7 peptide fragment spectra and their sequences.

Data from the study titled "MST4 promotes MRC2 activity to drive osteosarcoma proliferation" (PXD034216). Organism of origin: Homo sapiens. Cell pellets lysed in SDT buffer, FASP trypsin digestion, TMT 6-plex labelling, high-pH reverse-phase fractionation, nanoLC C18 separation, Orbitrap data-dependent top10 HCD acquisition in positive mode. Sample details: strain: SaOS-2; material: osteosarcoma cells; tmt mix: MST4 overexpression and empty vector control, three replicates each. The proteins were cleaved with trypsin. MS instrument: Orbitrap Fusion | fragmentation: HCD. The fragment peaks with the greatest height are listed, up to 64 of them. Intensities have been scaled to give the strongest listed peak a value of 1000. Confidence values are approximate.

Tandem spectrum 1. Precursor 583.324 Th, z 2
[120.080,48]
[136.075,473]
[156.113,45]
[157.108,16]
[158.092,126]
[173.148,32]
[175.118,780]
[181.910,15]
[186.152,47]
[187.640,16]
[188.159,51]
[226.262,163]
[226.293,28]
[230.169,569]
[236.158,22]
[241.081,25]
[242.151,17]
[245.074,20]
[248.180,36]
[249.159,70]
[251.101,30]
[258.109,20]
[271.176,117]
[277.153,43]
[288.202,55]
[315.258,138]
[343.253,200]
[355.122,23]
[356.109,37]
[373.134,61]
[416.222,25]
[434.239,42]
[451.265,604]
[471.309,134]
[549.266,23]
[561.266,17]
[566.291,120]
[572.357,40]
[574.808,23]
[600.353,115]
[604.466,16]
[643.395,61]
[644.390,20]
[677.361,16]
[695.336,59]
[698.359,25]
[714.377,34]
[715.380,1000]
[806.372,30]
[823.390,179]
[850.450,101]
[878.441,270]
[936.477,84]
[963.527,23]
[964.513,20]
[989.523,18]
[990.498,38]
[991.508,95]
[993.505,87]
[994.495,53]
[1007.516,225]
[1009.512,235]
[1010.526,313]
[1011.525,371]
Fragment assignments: 175.118 is y1 | 288.202 is y2 | 451.265 is y3 | 566.291 is y4 | 695.336 is y5 | 823.390 is y6 | 343.253 is b1 | 471.309 is b2 | 600.353 is b3 | 715.380 is b4 | 878.441 is b5 | 157.108 is y1-H2O | 158.092 is y1-NH3 | 271.176 is y2-NH3 | 434.239 is y3-NH3 | 549.266 is y4-NH3 | 806.372 is y6-NH3 | 698.359 is b4-NH3 | 315.258 is a1 | 572.357 is a3 | 850.450 is a5 | 574.808 is precursor-NH3++ | 245.074 is int. ED | 249.159 is int. YL-CO | 258.109 is int. QE | 277.153 is int. YL | 355.122 is int. QED-H2O | 373.134 is int. QED | 136.075 is Y immonium | 230.169 is cleaved tag
First choice: [+229.1629]-IQEDYLR 99%
Mods: a TMT 6/10/11-plex tag on the N-terminus
Calculated monoisotopic mass: 1164.6342 Da
Share of listed intensity explained: 70%

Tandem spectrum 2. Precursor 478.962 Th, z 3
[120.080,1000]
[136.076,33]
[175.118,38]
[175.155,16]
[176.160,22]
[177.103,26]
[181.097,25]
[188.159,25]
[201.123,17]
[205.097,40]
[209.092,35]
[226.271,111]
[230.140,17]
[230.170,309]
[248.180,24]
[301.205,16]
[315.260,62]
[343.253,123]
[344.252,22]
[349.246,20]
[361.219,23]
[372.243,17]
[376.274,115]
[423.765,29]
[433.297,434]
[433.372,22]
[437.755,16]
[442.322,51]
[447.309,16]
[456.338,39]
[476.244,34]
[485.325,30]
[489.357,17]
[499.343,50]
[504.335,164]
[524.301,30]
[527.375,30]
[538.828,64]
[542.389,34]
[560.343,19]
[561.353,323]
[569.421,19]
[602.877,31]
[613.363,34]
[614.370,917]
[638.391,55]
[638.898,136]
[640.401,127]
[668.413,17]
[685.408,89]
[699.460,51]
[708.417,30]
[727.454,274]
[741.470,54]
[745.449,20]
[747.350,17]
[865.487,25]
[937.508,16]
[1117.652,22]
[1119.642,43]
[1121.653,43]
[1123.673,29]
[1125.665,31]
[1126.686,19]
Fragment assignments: 376.274 is y1 | 433.297 is y2 | 504.335 is y3 | 561.353 is y4 | 708.417 is y5 | 343.253 is b1 | 442.322 is b2 | 499.343 is b3 | 614.370 is b4 | 727.454 is b5 | 315.260 is a1 | 699.460 is a5 | 177.103 is int. FG-CO | 205.097 is int. FG | 120.080 is F immonium | 230.170 is cleaved tag
First choice: [+229.1629]-IVGDLFGAGK[+229.1629] 99%
Mods: a TMT 6/10/11-plex tag on the N-terminus and a TMT 6/10/11-plex tag on K10
Calculated monoisotopic mass: 1433.8648 Da
Share of listed intensity explained: 70%

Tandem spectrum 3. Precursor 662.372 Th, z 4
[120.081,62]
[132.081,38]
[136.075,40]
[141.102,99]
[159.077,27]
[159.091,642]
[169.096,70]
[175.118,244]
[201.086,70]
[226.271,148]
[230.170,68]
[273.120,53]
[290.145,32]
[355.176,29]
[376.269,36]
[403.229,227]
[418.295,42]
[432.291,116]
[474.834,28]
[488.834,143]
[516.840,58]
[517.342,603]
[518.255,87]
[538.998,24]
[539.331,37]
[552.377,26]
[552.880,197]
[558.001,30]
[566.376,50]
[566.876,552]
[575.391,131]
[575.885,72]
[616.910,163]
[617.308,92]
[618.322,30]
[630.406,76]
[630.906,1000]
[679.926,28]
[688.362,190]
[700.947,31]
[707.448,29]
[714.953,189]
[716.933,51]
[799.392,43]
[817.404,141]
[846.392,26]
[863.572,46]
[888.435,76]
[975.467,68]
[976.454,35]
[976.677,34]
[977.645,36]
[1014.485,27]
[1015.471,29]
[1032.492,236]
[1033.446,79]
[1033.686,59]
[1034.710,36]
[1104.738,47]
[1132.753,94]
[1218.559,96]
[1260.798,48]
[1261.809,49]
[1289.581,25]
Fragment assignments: 175.118 is y1 | 290.145 is y2 | 403.229 is y3 | 518.255 is y4 | 688.362 is y6 | 817.404 is y7 | 888.435 is y8 | 975.467 is y9 | 1032.492 is y10 | 1218.559 is y11 | 863.572 is b3 | 432.291 is b3++ | 488.834 is b4++ | 1033.686 is b5 | 517.342 is b5++ | 1132.753 is b6 | 566.876 is b6++ | 1260.798 is b7 | 630.906 is b7++ | 714.953 is b9++ | 273.120 is y2-NH3 | 799.392 is y7-H2O | 1014.485 is y10-H2O | 1015.471 is y10-NH3 | 141.102 is int. PA-CO | 159.077 is int. SA | 169.096 is int. PA | 201.086 is int. AE | 355.176 is int. PAW | 136.075 is Y immonium | 159.091 is W immonium | 230.170 is cleaved tag | 1261.809 is b7 M+1
First choice: [+229.1629]-K[+229.1629]YLLGVQPAWGSAEAVDIDR 99%
Mods: a TMT 6/10/11-plex tag on the N-terminus and a TMT 6/10/11-plex tag on K1
Calculated monoisotopic mass: 2645.4583 Da
Share of listed intensity explained: 75%

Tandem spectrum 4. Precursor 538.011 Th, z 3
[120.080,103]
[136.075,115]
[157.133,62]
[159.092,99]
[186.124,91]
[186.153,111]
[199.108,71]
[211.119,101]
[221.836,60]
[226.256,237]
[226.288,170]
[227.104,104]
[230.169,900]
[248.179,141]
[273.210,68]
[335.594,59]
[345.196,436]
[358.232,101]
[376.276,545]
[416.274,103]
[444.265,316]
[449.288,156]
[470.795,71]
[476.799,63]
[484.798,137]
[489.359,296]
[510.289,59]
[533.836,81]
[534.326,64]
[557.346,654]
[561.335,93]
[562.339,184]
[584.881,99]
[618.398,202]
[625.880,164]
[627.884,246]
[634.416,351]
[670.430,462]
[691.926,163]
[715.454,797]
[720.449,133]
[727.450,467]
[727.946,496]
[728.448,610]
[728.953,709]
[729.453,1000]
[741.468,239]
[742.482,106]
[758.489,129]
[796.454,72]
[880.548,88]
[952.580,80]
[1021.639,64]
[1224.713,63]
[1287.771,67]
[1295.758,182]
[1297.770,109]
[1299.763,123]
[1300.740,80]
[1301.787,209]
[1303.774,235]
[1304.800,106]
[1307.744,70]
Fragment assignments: 376.276 is y1 | 489.359 is y2 | 618.398 is y3 | 715.454 is y4 | 358.232 is y4++ | 584.881 is y8++ | 634.416 is y9++ | 345.196 is b1 | 444.265 is b2 | 557.346 is b3 | 670.430 is b4 | 741.468 is b5 | 449.288 is b6++ | 562.339 is b8++ | 880.548 is b6-NH3 | 416.274 is a2 | 230.169 is cleaved tag
First choice: [+229.1629]-DVLLARPELK[+229.1629] 99%
Mods: a TMT 6/10/11-plex tag on the N-terminus and a TMT 6/10/11-plex tag on K10
Calculated monoisotopic mass: 1611.0125 Da
Share of listed intensity explained: 43%

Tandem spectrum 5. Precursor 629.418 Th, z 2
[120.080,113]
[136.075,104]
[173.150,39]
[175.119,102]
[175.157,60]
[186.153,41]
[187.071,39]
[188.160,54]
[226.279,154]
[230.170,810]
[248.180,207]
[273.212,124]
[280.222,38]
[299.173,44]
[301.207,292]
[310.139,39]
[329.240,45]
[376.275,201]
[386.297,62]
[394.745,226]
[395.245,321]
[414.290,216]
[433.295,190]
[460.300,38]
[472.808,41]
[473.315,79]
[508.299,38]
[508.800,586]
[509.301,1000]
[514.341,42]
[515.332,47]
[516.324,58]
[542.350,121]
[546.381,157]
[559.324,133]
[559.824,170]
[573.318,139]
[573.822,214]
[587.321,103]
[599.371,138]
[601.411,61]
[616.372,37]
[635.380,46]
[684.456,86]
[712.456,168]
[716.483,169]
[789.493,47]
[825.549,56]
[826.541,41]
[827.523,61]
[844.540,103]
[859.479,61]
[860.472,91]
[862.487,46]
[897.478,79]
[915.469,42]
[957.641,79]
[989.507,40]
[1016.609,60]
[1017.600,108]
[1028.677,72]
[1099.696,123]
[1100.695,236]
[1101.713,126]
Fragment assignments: 376.275 is y1 | 433.295 is y2 | 546.381 is y3 | 716.483 is y5 | 844.540 is y6 | 957.641 is y7 | 301.207 is b1 | 414.290 is b2 | 542.350 is b3 | 599.371 is b4 | 712.456 is b5 | 825.549 is b6 | 827.523 is y6-NH3 | 273.212 is a1 | 386.297 is a2 | 684.456 is a5 | 299.173 is int. IQG | 230.170 is cleaved tag
First choice: [+229.1629]-AIQGILGK[+229.1629] 99%
Mods: a TMT 6/10/11-plex tag on the N-terminus and a TMT 6/10/11-plex tag on K8
Calculated monoisotopic mass: 1256.8222 Da
Share of listed intensity explained: 36%

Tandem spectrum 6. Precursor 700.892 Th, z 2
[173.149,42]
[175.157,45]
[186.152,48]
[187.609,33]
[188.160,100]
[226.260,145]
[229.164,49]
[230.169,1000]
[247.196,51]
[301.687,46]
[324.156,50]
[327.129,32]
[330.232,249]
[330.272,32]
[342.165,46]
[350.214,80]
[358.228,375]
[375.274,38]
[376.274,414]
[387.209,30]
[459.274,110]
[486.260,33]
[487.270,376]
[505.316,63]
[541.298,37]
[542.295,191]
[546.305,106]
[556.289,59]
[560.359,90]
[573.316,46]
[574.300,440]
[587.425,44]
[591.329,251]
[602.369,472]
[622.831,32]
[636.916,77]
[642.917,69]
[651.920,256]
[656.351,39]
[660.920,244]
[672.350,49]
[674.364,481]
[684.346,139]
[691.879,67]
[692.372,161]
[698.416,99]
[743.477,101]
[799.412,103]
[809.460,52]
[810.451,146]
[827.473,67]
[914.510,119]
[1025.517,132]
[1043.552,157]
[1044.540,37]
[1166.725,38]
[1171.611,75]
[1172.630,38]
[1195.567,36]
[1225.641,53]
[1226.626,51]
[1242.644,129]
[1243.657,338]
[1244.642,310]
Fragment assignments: 376.274 is y1 | 505.316 is y2 | 602.369 is y3 | 350.214 is y4++ | 827.473 is y5 | 914.510 is y6 | 1043.552 is y7 | 358.228 is b1 | 487.270 is b2 | 574.300 is b3 | 799.412 is b5 | 810.451 is y5-NH3 | 556.289 is b3-H2O | 684.346 is b4-H2O | 330.232 is a1 | 459.274 is a2 | 546.305 is a3 | 691.879 is precursor-H2O++ | 692.372 is precursor-NH3++ | 324.156 is int. PPE | 230.169 is cleaved tag
First choice: [+229.1629]-QESQPPEK[+229.1629] 99%
Mods: a TMT 6/10/11-plex tag on the N-terminus and a TMT 6/10/11-plex tag on K8
Calculated monoisotopic mass: 1399.7713 Da
Share of listed intensity explained: 53%

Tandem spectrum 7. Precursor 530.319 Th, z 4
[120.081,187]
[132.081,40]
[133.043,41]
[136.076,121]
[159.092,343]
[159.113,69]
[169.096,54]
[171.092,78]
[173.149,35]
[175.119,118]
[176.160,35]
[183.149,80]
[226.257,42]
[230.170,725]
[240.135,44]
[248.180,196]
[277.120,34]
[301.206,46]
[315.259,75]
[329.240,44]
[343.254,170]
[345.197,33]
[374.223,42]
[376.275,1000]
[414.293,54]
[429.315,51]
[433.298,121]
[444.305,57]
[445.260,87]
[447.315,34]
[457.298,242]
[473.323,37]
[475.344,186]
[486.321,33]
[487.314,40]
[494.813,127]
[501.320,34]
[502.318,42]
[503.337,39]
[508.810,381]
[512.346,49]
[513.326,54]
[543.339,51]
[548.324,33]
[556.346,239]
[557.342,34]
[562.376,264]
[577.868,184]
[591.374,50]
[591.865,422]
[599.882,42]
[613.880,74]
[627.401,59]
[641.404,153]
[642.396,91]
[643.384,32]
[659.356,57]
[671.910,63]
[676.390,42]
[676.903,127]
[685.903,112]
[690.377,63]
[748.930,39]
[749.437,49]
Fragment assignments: 376.275 is y1 | 475.344 is y2 | 562.376 is y3 | 487.314 is y9+++ | 329.240 is b1 | 659.356 is b4 | 508.810 is b5++ | 557.342 is b6++ | 613.880 is b7++ | 642.396 is b8++ | 685.903 is b9++ | 548.324 is b6-H2O++ | 676.903 is b9-H2O++ | 159.092 is W immonium | 230.170 is cleaved tag
First choice: [+229.1629]-VSDQK[+229.1629]PLGSWSVK[+229.1629] 99%
Mods: a TMT 6/10/11-plex tag on the N-terminus, a TMT 6/10/11-plex tag on K5 and a TMT 6/10/11-plex tag on K13
Calculated monoisotopic mass: 2117.2453 Da
Share of listed intensity explained: 46%